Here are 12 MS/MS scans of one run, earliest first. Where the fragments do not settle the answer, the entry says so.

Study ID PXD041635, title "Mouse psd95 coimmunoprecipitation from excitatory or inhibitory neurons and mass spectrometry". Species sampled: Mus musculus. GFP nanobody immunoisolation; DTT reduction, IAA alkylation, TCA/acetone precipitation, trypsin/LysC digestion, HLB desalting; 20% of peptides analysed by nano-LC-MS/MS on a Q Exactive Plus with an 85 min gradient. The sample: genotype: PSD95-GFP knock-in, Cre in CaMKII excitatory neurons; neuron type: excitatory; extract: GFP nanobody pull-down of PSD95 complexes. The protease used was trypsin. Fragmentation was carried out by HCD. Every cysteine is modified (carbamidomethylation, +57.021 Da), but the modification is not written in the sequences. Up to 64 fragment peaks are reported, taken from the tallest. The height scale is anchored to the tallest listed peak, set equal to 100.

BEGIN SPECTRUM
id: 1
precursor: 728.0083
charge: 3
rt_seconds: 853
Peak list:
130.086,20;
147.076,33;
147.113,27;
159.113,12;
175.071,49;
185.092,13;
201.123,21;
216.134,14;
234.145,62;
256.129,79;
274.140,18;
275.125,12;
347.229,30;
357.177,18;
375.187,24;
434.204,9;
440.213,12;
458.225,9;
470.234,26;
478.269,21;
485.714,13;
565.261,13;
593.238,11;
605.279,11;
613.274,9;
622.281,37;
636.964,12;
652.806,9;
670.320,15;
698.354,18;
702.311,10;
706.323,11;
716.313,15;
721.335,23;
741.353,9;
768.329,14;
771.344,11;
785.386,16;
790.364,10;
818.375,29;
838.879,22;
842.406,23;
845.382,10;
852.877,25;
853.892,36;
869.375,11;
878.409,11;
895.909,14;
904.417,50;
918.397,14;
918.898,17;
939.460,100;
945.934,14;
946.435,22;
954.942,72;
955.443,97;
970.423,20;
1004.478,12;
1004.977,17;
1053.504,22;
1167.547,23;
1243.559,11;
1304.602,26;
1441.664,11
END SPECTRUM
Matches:
1. SSVTTAGHHHNNPGSGYMLSK (near certain, 99%)
Labelled peaks: y_9 939.460, y_18^2+i 955.443, b_3-H2O 256.129, y_18^2 954.942, y_2 234.145, y_17^2 904.417, b_2 175.071, b_12^2 622.281, y_16^2 853.892, a_2 147.076, y_3 347.229, y_15^2 818.375, y_1 147.113, y_9^2 470.234, y_12 1304.602, b_17^2 852.877, b_4 375.187, y_11 1167.547, y_13^2 721.335, y_8 842.406, y_18-NH3^2 946.435, y_10 1053.504, y_4 478.269, internal-VT 201.123, y_1-NH3 130.086, b_4-H2O 357.177, b_3 274.140, y_6 698.354, b_18^2+i 918.898, y_19^2+i 1004.977, y_7 785.386, y_18-H2O^2 945.934, y_17-NH3^2 895.909, y_2-H2O 216.134, b_18^2 918.397, b_11^2 565.261, internal-HH 275.125, y_18^3 636.964, y_19^2 1004.478, b_16^2 771.344, b_9 878.409, y_13 1441.664, b_12 1243.559, internal-PGSGYM 593.238, y_16-NH3^2 845.382, b_5-H2O 458.225, b_8 741.353, y_12^2 652.806, b_12-H2O^2 613.274

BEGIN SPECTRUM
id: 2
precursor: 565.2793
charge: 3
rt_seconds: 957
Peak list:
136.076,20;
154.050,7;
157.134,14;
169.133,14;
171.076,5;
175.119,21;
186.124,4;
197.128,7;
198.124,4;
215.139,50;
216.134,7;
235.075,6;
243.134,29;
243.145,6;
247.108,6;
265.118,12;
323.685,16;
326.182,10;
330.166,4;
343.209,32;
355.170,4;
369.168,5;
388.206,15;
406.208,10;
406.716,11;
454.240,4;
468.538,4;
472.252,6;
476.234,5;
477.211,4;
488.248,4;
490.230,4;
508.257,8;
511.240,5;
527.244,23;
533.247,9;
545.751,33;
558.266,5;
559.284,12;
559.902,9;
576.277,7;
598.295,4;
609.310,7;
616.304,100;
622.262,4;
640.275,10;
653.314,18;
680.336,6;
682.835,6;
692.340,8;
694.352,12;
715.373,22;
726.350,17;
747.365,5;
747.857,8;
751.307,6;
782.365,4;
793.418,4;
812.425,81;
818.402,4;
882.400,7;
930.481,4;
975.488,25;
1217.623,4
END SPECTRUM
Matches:
1. LESM(+15.99)GGKYPVGSEPAR (near certain, 99%)
Labelled peaks: y_6 616.304, y_8 812.425, a_2 215.139, y_3 343.209, b_2 243.134, y_9 975.488, b_6-CH4SO 527.244, y_7 715.373, y_1 175.119, Imm-Y 136.076, y_14^2 726.350, internal-PV-CO 169.133, y_5 559.284, y_14-CH4SO^2 694.352, y_8^2 406.716, internal-GGKY 406.208, y_3-NH3 326.182, internal-PV 197.128, b_8 882.400, internal-SM(+15.99) 235.075, y_13^2 682.835, y_4 472.252, internal-GGK 243.145, y_4-H2O 454.240, b_9^2 490.230, y_12 1217.623, b_8-CH4SO 818.402, y_15-NH3^2 782.365, internal-GK 186.124, b_3 330.166, y_6-H2O 598.295, y_9^2 488.248

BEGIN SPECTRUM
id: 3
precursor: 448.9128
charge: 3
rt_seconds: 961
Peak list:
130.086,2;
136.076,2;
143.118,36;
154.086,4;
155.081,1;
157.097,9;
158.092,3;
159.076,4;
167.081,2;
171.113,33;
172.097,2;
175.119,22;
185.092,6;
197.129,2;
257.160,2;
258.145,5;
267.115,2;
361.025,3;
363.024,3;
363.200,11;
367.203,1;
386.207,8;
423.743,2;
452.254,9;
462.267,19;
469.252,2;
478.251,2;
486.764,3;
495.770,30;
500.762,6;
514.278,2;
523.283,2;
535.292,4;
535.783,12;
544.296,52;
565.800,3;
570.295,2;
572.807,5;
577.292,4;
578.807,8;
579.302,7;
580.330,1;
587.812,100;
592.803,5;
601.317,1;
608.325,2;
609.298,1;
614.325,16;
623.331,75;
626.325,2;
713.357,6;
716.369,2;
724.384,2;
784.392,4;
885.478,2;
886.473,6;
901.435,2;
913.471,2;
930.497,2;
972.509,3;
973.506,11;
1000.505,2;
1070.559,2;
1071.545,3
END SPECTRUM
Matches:
1. VASPSGLRDSTVR (near certain, 99%)
Labelled peaks: y_11^2 587.812, y_12^2 623.331, y_10^2 544.296, a_2 143.118, b_2 171.113, y_9^2 495.770, y_1 175.119, y_4 462.267, y_12-H2O^2 614.325, y_10-NH3^2 535.783, y_10^3 363.200, y_9-NH3 973.506, y_8^2 452.254, internal-SP-CO 157.097, y_11-H2O^2 578.807, y_11-NH3^2 579.302, internal-SP 185.092, y_8-NH3 886.473, b_3 258.145, y_5 577.292, y_10-H2O^2 535.292, internal-AS 159.076, y_1-NH3 158.092, b_11 1071.545, y_9-H2O^2 486.764, internal-PSGLRD 626.325, y_6-NH3 716.369, y_10-NH3 1070.559, y_7^2 423.743, y_2-NH3 257.160, internal-SP-H2O 167.081, y_6^2 367.203

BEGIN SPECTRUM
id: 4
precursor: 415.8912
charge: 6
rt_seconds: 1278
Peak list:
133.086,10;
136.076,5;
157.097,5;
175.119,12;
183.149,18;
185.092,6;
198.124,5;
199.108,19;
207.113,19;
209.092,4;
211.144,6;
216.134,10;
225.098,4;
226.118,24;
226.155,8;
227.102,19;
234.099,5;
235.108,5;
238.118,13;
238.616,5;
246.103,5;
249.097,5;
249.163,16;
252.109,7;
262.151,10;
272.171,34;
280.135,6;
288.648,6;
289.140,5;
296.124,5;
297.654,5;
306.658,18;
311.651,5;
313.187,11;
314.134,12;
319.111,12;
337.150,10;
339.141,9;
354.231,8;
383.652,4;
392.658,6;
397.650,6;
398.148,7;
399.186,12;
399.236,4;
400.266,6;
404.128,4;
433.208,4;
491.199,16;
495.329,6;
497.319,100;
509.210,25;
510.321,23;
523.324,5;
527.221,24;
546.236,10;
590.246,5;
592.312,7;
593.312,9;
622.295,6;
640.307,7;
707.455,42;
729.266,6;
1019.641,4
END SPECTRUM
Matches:
1. GGHSSTLPESFENKPSKPIPKPR (very likely, 90%)
Labelled peaks: y_4 497.319, y_6 707.455, y_2 272.171, b_6-H2O 509.210, b_6 527.221, y_9^2 510.321, internal-PE-CO 199.108, internal-SF-CO 207.113, internal-PE 227.102, internal-LP-CO 183.149, y_4^2 249.163, y_1 175.119, internal-PES 314.134, internal-KPS 313.187, internal-SK 216.134, b_4 339.141, y_6^2 354.231, internal-KP 226.155, b_3 252.109, b_7 640.307, internal-LP 211.144, y_3 400.266, b_7-H2O 622.295, internal-PS 185.092, internal-PS-CO 157.097, internal-SF 235.108, internal-PESFE 590.246, b_3-H2O 234.099, internal-SK-H2O 198.124, b_7-H2O^2 311.651, internal-PSKPI 523.324, internal-PES-H2O 296.124, internal-HS 225.098, internal-PE-H2O 209.092, y_9 1019.641

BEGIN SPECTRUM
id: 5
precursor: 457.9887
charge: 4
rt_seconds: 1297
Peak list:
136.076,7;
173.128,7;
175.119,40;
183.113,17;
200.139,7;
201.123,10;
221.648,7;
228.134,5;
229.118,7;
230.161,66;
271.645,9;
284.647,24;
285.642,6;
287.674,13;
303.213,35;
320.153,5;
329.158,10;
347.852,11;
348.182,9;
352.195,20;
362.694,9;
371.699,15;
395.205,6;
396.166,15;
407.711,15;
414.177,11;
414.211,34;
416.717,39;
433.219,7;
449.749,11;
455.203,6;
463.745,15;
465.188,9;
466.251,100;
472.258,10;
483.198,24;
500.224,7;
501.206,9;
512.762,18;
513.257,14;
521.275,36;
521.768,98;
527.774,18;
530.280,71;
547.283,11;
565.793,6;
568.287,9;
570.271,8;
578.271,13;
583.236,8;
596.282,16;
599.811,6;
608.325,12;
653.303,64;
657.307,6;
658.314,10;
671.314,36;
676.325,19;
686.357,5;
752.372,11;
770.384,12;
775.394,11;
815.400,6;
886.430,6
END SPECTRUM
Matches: no peptide assigned

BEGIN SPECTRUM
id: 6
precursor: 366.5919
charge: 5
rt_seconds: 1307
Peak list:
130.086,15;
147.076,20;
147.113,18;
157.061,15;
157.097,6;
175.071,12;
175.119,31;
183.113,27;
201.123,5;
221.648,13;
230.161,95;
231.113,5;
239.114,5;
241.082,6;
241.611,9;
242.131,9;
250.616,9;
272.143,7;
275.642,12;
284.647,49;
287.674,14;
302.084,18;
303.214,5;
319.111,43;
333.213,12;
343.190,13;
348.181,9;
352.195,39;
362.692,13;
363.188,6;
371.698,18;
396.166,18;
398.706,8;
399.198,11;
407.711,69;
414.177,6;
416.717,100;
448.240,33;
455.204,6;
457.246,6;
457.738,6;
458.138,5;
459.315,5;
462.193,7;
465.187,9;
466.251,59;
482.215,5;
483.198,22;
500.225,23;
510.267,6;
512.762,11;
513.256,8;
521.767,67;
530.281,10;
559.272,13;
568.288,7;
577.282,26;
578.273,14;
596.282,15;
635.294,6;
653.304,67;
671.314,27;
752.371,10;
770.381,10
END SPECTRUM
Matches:
1. EFHSIGVQVEEDKRR (near certain, 99%)
Labelled peaks: y_6^2 416.717, y_3^2 230.161, y_6-H2O^2 407.711, b_6-H2O 653.304, y_8-NH3^2 521.767, y_7^2 466.251, y_5^2 352.195, y_1 175.119, internal-SI-H2O 183.113, b_6 671.314, b_4-H2O 483.198, b_3-H2O 396.166, b_5-H2O 596.282, y_4^2 287.674, y_5-H2O^2 343.190, y_3-NH3^2 221.648, y_8^2 530.281, b_7 770.381, b_7-H2O 752.371, y_7-H2O^2 457.246, prec-NH3^5 363.188, y_7-NH3^2 457.738, b_3 414.177, internal-GV 157.097, y_3 459.315, internal-SI 201.123

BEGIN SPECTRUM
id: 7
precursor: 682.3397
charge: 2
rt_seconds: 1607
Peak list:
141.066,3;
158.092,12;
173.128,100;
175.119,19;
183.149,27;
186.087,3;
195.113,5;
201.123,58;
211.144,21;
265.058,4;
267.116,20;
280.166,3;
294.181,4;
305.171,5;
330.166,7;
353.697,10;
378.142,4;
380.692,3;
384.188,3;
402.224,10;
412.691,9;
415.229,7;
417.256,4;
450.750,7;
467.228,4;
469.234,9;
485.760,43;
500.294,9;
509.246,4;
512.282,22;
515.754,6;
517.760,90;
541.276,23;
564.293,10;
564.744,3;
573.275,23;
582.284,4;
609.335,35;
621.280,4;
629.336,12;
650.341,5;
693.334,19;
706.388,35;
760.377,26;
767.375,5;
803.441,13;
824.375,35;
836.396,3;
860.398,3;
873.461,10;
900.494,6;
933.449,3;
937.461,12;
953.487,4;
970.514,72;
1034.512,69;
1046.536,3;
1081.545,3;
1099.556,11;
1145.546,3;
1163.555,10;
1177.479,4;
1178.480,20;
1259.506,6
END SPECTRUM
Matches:
1. SLEPLMEM(+15.99)NKR (near certain, 99%)
Labelled peaks: a_2 173.128, y_8^2 517.760, y_8-CH4SO 970.514, y_8 1034.512, b_2 201.123, y_8-CH4SO^2 485.760, y_6 824.375, internal-PL-CO 183.149, y_6-CH4SO 760.377, y_9-H2O^2 573.275, internal-PL 211.144, y_5 693.334, y_1 175.119, y_7 937.461, y_1-NH3 158.092, y_5-CH4SO 629.336, y_9-CH4SO 1099.556, y_7-CH4SO 873.461, y_4 564.293, y_9 1163.555, y_4-CH4SO 500.294, y_7^2 469.234, y_6^2 412.691, b_3 330.166, prec-CH4SO^2 650.341, y_8-NH3^2 509.246, y_3 417.256, y_9^2 582.284, y_9-H2O 1145.546, y_6-CH4SO^2 380.692

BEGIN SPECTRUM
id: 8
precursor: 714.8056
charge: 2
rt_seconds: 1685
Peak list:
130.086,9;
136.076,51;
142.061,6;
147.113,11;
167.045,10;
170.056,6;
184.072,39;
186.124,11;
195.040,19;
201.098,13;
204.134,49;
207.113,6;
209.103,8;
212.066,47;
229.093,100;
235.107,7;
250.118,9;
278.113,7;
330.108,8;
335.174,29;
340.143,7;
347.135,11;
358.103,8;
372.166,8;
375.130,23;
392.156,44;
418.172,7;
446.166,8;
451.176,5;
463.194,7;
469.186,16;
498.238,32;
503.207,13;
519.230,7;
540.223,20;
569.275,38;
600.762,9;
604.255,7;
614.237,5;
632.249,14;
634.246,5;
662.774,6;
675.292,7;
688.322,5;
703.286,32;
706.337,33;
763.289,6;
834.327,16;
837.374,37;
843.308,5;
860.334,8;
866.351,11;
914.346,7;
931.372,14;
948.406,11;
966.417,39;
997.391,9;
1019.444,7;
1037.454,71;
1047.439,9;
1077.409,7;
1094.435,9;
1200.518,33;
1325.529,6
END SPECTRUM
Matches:
1. NNYAEMHAYMGK (near certain, 99%)
Labelled peaks: b_2 229.093, y_9 1037.454, Imm-Y 136.076, y_2 204.134, b_2-NH3 212.066, b_3 392.156, y_8 966.417, y_5 569.275, y_7 837.374, y_6 706.337, y_10 1200.518, y_4 498.238, y_3 335.174, b_3-NH3 375.130, internal-AEMH 469.186, b_8 931.372, internal-MHAY 503.207, a_2 201.098, y_2-H2O 186.124, y_8-H2O 948.406, y_1 147.113, y_1-NH3 130.086, y_10^2 600.762, internal-NY-CO 250.118, b_9 1094.435, b_7 860.334, b_4-NH3 446.166, internal-HAY 372.166, internal-HA 209.103, b_4 463.194, y_9^2 519.230, b_8-NH3 914.346, internal-MHA 340.143, internal-YA 235.107, y_9-H2O 1019.444, b_9-NH3 1077.409, internal-NY 278.113, internal-YA-CO 207.113, b_7-NH3 843.308

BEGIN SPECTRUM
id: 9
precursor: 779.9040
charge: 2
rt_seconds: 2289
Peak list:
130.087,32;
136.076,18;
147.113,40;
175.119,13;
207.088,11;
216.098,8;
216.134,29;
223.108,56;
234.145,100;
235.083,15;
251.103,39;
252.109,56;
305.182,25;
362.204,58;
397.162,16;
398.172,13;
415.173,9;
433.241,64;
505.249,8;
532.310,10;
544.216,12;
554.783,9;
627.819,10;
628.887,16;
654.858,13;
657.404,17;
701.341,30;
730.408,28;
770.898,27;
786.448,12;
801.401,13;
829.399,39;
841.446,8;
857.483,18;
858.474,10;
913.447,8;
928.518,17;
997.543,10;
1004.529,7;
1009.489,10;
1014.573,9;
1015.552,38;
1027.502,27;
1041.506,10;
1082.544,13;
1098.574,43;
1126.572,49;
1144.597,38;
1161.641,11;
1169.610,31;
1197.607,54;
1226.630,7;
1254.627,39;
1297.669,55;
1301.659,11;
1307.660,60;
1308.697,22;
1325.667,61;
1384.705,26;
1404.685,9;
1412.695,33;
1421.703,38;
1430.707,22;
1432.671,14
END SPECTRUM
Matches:
1. SYFFRQPTVAGASK (near certain, 99%)
Labelled peaks: y_2 234.145, y_5 433.241, b_12 1325.667, b_12-H2O 1307.660, y_4 362.204, a_2 223.108, a_12 1297.669, b_10 1197.607, b_9 1126.572, a_9 1098.574, y_1 147.113, b_6 829.399, b_11 1254.627, b_2 251.103, b_13 1412.695, y_1-NH3 130.087, a_10 1169.610, b_5 701.341, y_2-H2O 216.134, y_8 730.408, prec-H2O^2 770.898, b_8 1027.502, a_13 1384.705, y_3 305.182, y_12 1308.697, Imm-Y 136.076, a_6 801.401, y_12^2 654.858, b_3 398.172, y_11 1161.641, b_8-H2O 1009.489, y_9 858.474, y_10-NH3 997.543, y_6 532.310, b_11^2 627.819, y_10 1014.573, b_9-H2O^2 554.783, y_9-NH3 841.446, b_8-H2O^2 505.249, internal-GAS 216.098, a_11 1226.630

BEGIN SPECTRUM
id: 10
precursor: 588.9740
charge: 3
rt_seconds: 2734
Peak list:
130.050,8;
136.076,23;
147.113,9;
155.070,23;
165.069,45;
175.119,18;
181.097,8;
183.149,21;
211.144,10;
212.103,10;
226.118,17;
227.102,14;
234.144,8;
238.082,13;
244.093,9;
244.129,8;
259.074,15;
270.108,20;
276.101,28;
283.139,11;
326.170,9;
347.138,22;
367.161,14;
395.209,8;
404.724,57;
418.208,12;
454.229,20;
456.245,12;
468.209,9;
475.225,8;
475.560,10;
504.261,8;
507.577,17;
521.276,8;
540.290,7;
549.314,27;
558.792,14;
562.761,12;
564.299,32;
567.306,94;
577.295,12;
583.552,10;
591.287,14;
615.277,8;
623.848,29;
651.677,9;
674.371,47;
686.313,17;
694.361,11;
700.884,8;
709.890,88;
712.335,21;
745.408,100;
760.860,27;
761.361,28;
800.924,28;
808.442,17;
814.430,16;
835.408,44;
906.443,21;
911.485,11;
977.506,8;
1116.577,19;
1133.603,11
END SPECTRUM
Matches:
1. M(+15.99)QAATLPLDNISYRR (near certain, 99%)
Labelled peaks: y_13^2 745.408, y_9^2 567.306, y_12^2 709.890, y_6^2 404.724, y_11^2 674.371, y_10^2 623.848, y_14-NH3^2 800.924, b_2 276.101, Imm-Y 136.076, b_3 347.138, internal-LP-CO 183.149, y_7-NH3 906.443, b_7-NH3 712.335, y_9-NH3 1116.577, y_1 175.119, internal-AAT-H2O 226.118, y_6 808.442, b_2-NH3 259.074, y_9-NH3^2 558.792, internal-LDNI 456.245, b_3-CH4SO 283.139, y_9 1133.603, b_2-CH4SO 212.103, internal-LP 211.144, internal-PLD 326.170, y_12-H2O^2 700.884, b_6-NH3 615.277, internal-AAT 244.129
Further peaks fit a co-eluting peptide: GGEPPGDTFAPFHGYSK, 3+, precursor 588.61. Ions: y_1 147.113, y_2 234.144, b_3 244.093, y_4 454.229, y_5 591.287, y_7 835.408

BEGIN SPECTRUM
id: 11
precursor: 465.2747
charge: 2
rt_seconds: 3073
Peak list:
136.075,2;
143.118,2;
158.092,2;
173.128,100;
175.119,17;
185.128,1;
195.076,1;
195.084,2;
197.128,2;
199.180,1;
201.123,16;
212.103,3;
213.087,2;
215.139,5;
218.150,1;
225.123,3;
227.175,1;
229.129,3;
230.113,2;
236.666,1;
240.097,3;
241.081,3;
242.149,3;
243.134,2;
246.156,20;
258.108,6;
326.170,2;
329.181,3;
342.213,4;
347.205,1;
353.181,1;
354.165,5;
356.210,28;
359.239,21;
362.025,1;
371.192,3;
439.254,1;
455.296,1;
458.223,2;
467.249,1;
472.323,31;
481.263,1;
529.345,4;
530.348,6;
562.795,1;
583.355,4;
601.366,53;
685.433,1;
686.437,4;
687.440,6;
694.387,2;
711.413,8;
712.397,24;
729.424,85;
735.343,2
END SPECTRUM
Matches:
1. SLQELLAR (near certain, 99%)
Labelled peaks: a_2 173.128, y_6 729.424, y_5 601.366, y_4 472.323, y_6-H2O^2 356.210, y_6-NH3 712.397, y_3 359.239, y_2 246.156, y_1 175.119, b_2 201.123, y_6-H2O 711.413, internal-QE 258.108, internal-EL-CO 215.139, y_5-H2O 583.355, y_3-NH3 342.213, internal-LQE 371.192, y_2-NH3 229.129, internal-QE-H2O 240.097, b_3 329.181, internal-EL-H2O 225.123, internal-LQ 242.149, y_1-NH3 158.092, internal-QE-CO 230.113, internal-EL 243.134, b_4 458.223, internal-LQE-H2O 353.181, internal-LL-CO 199.180, internal-LA 185.128, internal-LL 227.175, y_4^2 236.666, y_4-NH3 455.296

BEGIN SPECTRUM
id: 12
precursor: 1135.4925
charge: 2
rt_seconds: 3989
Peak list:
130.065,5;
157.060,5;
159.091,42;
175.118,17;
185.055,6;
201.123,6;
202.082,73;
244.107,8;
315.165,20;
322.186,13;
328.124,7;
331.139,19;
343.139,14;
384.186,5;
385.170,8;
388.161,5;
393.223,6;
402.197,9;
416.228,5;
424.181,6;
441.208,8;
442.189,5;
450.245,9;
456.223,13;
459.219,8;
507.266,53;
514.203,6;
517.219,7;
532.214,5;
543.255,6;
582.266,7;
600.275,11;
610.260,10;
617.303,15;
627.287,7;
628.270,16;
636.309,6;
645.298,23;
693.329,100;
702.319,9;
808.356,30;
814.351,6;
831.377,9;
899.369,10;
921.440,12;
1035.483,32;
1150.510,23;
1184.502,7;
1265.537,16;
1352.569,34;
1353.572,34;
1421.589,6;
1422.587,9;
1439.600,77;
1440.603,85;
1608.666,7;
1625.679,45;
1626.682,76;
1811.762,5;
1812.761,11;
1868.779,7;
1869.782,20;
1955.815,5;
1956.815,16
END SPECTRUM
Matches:
1. SNISGWWSSDDNLDGEGGAFR (near certain, 99%)
Labelled peaks: y_7 693.329, y_14+i 1440.603, y_14 1439.600, y_15+i 1626.682, b_2 202.082, y_5 507.266, y_15 1625.679, Imm-W 159.091, y_13+i 1353.572, y_13 1352.569, y_10 1035.483, y_8 808.356, y_11 1150.510, b_6 645.298, b_3 315.165, internal-SGW 331.139, y_1 175.118, b_6-NH3 628.270, y_12 1265.537, a_6 617.303, y_2 322.186, y_9 921.440, b_4 402.197, y_14-H2O+i 1422.587, y_4 450.245, b_7 831.377, b_4-NH3 385.170, b_5 459.219, internal-GW 244.107, b_5-H2O 441.208, y_15-NH3 1608.666, y_17 1868.779, b_6-H2O 627.287, internal-SGWW 517.219, y_3 393.223, internal-IS 201.123, y_6 636.309, b_7-NH3 814.351, y_14-H2O 1421.589, b_2-NH3 185.055, b_4-H2O 384.186, y_16 1811.762, b_5-NH3 442.189, y_18 1955.815